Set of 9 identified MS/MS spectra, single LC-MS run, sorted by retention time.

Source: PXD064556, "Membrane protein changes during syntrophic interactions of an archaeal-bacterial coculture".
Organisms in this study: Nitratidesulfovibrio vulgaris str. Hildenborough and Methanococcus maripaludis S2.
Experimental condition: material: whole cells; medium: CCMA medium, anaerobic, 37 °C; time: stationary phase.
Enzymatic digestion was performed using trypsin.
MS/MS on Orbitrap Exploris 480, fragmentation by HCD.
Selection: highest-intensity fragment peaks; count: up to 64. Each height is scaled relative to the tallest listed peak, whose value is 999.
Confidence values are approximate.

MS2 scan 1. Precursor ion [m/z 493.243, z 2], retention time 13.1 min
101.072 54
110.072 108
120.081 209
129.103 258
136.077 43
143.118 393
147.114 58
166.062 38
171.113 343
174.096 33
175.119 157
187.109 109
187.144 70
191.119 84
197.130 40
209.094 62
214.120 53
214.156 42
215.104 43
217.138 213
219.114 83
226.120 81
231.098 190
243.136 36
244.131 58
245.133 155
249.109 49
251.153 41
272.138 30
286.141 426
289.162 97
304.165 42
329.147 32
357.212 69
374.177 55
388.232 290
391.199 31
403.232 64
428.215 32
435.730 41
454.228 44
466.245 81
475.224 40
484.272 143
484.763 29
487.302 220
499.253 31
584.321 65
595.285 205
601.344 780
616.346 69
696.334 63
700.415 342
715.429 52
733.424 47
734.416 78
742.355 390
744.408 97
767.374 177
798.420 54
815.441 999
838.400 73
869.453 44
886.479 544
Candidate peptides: {"FAATYQER": "90%"}
Elemental formula: C44H64N12O14
Protein match: TPR domain protein (DVU_1578, Q72BQ6)
Annotated peaks:
101.072,Imm-Q
120.081,Imm-F
136.077,Imm-Y
175.119,y_1
191.119,a_2
219.114,b_2
272.138,b_3-H2O
304.165,y_2
391.199,b_4
595.285,y_4
696.334,y_5
767.374,y_6
Likely co-fragmented peptide: VADVNVVNR, 2+, precursor 493.28. Ions: b_2 171.113, b_3 286.141, y_2 289.162, y_3 388.232, y_4 487.302, b_5 499.253, y_5 601.344, y_6 700.415, y_7 815.441, y_8 886.479

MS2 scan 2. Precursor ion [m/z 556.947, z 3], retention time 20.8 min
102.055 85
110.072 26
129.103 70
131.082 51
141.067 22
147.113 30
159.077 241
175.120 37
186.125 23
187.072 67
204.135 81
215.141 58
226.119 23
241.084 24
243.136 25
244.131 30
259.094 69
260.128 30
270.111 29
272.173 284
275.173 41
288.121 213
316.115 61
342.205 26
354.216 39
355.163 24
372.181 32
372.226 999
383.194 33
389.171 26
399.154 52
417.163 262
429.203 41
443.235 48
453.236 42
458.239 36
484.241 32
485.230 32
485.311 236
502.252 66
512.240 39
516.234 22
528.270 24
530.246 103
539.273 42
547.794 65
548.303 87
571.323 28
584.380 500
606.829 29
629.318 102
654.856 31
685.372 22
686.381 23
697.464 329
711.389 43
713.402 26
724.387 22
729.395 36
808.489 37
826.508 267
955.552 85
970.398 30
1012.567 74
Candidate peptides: {"ELSPAGEAGGAGTLADPR": "90%"}
Elemental formula: C69H113N21O27
Protein match: Conserved domain protein (DVU_2326, Q729M4)
Annotated peaks:
102.055,a_1
175.120,y_1
215.141,a_2
243.136,b_2
272.173,y_2
458.239,y_4
571.323,y_5
711.389,y_7-H2O
729.395,y_7
Likely co-fragmented peptide: TGEEIVIPAGK, 2+, precursor 557.31. Ions: y_1 147.113, b_2 159.077, y_2 204.135, y_3 275.173, b_3 288.121, y_4 372.226, b_4 417.163, y_5 485.311, b_5 530.246, y_6 584.380, b_6 629.318, y_7 697.464, y_8 826.508, y_9 955.552, y_10 1012.567

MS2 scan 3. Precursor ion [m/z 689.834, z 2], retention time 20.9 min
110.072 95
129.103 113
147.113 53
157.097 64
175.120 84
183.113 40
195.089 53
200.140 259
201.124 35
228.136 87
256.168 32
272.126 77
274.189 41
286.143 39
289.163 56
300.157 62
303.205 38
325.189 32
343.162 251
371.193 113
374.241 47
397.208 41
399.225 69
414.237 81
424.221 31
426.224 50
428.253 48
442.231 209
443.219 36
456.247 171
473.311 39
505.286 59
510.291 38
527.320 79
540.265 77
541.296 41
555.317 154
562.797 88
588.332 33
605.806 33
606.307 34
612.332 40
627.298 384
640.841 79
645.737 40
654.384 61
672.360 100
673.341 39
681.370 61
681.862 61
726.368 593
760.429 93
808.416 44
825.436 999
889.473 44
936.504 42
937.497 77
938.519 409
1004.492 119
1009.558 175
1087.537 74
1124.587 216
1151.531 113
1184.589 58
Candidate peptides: {"NIM[Oxidation]DEATDVAGVK": "90%"}
Elemental formula: C56H95N15O23S
Protein match: Alanine--tRNA ligase (alaS, P61700)
Annotated peaks:
129.103,y_1-H2O
147.113,y_1
200.140,a_2
228.136,b_2
303.205,y_3
374.241,y_4
473.311,y_5
588.332,y_6
672.360,y_7-NH3
760.429,y_8
889.473,y_9
1004.492,y_10
1087.537,y_11-CH4SO
1151.531,y_11

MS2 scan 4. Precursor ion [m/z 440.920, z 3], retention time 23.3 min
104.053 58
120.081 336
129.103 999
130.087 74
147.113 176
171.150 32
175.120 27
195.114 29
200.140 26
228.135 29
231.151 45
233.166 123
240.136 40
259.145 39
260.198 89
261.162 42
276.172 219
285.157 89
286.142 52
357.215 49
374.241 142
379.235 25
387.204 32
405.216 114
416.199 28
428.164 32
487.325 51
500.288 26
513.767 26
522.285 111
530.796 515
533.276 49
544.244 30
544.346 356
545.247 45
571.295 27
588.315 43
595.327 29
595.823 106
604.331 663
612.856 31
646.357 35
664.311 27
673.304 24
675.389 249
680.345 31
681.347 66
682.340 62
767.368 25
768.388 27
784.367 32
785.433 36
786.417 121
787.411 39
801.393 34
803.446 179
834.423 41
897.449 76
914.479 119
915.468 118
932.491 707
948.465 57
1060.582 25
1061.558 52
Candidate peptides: {"IFKEQMGLNLK": "99%"}
Elemental formula: C60H101N15O16S
Protein match: GMP synthase [glutamine-hydrolyzing] subunit B (guaAB, Q6LYU3)
Annotated peaks:
104.053,Imm-M
120.081,Imm-F
129.103,y_1-H2O
130.087,y_1-NH3
147.113,y_1
200.140,internal-LN-CO
228.135,internal-LN
233.166,a_2
260.198,y_2
261.162,b_2
276.172,internal-FK
285.157,internal-GLN
357.215,y_3-NH3
374.241,y_3
387.204,internal-FKE-H2O
405.216,internal-FKE
416.199,internal-MGLN
487.325,y_4
500.288,b_4-H2O
522.285,y_9-NH3++
530.796,y_9++
533.276,internal-FKEQ
544.346,y_5
595.327,y_10-H2O++
595.823,y_10-NH3++
604.331,y_10++
646.357,b_5
675.389,y_6
786.417,y_7-NH3
803.446,y_7
834.423,b_7
914.479,y_8-H2O
915.468,y_8-NH3
932.491,y_8
1060.582,y_9
1061.558,b_9

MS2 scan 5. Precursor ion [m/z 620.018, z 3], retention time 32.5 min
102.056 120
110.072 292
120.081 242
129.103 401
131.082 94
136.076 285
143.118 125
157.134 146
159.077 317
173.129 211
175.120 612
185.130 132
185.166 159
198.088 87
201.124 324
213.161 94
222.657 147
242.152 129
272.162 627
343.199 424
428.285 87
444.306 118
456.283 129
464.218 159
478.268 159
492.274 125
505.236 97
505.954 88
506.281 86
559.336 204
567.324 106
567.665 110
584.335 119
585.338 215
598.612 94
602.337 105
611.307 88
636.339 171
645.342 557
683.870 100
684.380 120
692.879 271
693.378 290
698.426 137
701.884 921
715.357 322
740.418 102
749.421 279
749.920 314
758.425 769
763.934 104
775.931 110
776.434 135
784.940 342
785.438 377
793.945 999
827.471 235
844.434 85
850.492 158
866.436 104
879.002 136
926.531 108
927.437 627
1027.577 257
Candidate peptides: {"TGLAILSQFRPDDLRR": "99%"}
Elemental formula: C81H136N26O24
Protein match: Holliday junction branch migration complex subunit RuvA (ruvA, Q729U3)
Annotated peaks:
120.081,Imm-F
131.082,a_2
157.134,internal-LA-CO
159.077,b_2
173.129,internal-LS-CO
175.120,y_1
185.130,internal-LA
201.124,internal-LS
222.657,y_3++
242.152,internal-GLA
272.162,b_3
343.199,b_4
428.285,a_5
444.306,y_3
456.283,b_5
559.336,y_4
567.324,y_14+++
584.335,b_11-NH3++
636.339,y_10-H2O++
645.342,y_10++
692.879,y_11-H2O++
693.378,y_11-NH3++
701.884,y_11++
749.421,y_12-H2O++
749.920,y_12-NH3++
758.425,y_12++
784.940,y_13-H2O++
785.438,y_13-NH3++
793.945,y_13++
850.492,y_14++
879.002,y_15++

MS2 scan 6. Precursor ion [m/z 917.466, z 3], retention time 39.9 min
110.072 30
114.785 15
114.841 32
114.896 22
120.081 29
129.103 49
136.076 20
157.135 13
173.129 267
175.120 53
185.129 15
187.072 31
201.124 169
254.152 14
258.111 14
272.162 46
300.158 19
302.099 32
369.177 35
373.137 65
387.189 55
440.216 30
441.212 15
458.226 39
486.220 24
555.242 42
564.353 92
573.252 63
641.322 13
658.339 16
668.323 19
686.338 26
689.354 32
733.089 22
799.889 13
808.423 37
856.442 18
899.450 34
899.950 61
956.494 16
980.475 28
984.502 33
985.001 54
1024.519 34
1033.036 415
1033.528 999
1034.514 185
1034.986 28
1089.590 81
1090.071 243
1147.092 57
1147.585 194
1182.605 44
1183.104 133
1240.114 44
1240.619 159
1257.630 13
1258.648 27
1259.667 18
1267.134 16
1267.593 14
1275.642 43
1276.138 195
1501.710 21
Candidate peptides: {"SLADADLPGLSIQRFGEGDEDYLIR": "99%"}
Elemental formula: C120H188N32O42
Protein match: Protein-export membrane protein SecF (secF, Q72B21)
Annotated peaks:
120.081,Imm-F
136.076,Imm-Y
173.129,a_2
175.120,y_1
201.124,b_2
254.152,b_3-H2O
258.111,internal-ADA
272.162,b_3
300.158,internal-LAD
302.099,internal-DAD
369.177,b_4-H2O
373.137,internal-ADAD
387.189,b_4
440.216,b_5-H2O
458.226,b_5
555.242,b_6-H2O
564.353,y_4
573.252,b_6
658.339,a_7
668.323,b_7-H2O
686.338,b_7
808.423,y_6
899.450,y_15++
899.950,y_15++ M+1
980.475,y_8
984.502,y_17++
985.001,y_17++ M+1
1024.519,y_18-NH3++
1033.036,y_18++
1147.092,y_20++
1182.605,y_21++
1240.114,y_22++
1275.642,y_23++

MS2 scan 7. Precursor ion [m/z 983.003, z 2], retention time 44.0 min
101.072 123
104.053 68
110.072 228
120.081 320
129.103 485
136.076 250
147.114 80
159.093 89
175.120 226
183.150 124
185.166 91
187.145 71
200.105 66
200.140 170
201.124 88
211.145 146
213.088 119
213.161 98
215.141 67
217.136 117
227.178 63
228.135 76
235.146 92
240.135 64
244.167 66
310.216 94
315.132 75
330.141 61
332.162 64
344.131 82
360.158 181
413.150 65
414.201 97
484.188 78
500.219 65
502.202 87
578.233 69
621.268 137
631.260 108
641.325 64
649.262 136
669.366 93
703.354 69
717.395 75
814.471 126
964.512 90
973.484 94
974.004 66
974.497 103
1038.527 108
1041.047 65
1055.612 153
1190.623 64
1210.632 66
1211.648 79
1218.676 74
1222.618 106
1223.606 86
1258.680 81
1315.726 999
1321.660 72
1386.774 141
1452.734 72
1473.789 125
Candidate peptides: {"FPDMSAPYAPGLVQLAMR as its M+1 isotope": "90%"}
Elemental formula: C89H138N22O24S2
Annotated peaks:
101.072,Imm-Q
104.053,Imm-M
120.081,Imm-F
136.076,Imm-Y
175.120,y_1
185.166,internal-LV-CO
200.140,internal-VQ-CO
213.088,internal-PD
213.161,internal-LV
217.136,a_2
228.135,internal-VQ
332.162,a_3
344.131,internal-PDM
360.158,b_3
502.202,internal-PDMSA
578.233,b_5
631.260,b_6-H2O
649.262,b_6
973.484,precursor-H2O++
1055.612,y_10
1218.676,y_11
1315.726,y_12
1386.774,y_13
1473.789,y_14

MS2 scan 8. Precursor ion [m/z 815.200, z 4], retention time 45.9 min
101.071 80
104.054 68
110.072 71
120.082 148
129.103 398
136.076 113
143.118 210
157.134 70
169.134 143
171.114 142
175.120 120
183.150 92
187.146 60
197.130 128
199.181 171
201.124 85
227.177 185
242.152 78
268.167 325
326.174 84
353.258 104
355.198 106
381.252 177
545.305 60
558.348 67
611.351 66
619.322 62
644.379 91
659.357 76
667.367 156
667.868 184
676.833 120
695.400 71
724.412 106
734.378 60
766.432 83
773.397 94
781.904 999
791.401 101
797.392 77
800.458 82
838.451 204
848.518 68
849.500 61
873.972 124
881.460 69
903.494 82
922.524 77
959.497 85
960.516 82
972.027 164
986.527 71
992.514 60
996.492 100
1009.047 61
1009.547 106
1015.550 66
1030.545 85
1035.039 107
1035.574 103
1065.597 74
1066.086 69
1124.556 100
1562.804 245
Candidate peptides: {"LLATLESIASGTASPVAIPLDLQDDAHAALQR": "90%"}
Elemental formula: C142H237N39O48
Protein match: quinolinate synthase (nadA, Q72B30)
Annotated peaks:
101.071,Imm-Q
110.072,Imm-H
143.118,internal-VA-CO
169.134,internal-PV-CO
171.114,internal-VA
175.120,y_1
197.130,internal-PV
199.181,a_2
201.124,internal-SI
227.177,b_2
242.152,internal-LQ
268.167,internal-PVA
326.174,internal-PLD
355.198,internal-ASPV
381.252,b_4-H2O
619.322,y_11++
676.833,y_12++
695.400,y_6
766.432,y_7
773.397,y_14-NH3++
781.904,y_14++
838.451,y_15++
873.972,y_16++
881.460,y_8
972.027,y_18++
996.492,y_9
1015.550,y_19++
1124.556,y_10
1562.804,y_14

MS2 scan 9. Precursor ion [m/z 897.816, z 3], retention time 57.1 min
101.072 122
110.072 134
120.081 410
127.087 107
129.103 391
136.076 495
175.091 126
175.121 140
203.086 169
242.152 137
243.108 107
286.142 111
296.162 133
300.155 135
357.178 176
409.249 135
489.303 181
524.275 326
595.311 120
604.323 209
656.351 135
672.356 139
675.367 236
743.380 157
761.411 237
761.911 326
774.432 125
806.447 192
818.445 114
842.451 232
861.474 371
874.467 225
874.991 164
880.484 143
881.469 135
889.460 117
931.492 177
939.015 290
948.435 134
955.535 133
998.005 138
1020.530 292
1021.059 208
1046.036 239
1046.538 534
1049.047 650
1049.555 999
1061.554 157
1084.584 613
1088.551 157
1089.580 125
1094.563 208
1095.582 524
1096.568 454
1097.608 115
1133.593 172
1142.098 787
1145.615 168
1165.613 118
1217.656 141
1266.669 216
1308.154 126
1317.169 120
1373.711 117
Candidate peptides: {"[Gln->pyro-Glu]-QAILDAGYELISVFTRDELVAAARS": "90%"}
Elemental formula: C120H191N31O39
Protein match: Orotate phosphoribosyltransferase (pyrE, Q727B2)
Annotated peaks:
101.072,Imm-Q
120.081,Imm-F
136.076,Imm-Y
242.152,internal-VAA
296.162,b_3
300.155,internal-LDA
357.178,internal-LDAG
409.249,b_4
524.275,b_5
595.311,b_6
761.411,y_14++
761.911,y_14++ M+1
931.492,y_9
939.015,y_17++
1020.530,y_18++
1049.047,y_19++
1049.555,y_19++ M+1
1084.584,y_20++
1133.593,y_21-NH3++
1142.098,y_21++
Likely co-fragmented peptide: AMLQDIAVLTGGQVVSEDMGIKLENISVADLGTAK, 4+, precursor 897.48. Ions: b_2 203.086, y_5 489.303, b_7 743.380, b_8 842.451, y_9 861.474, b_9 955.535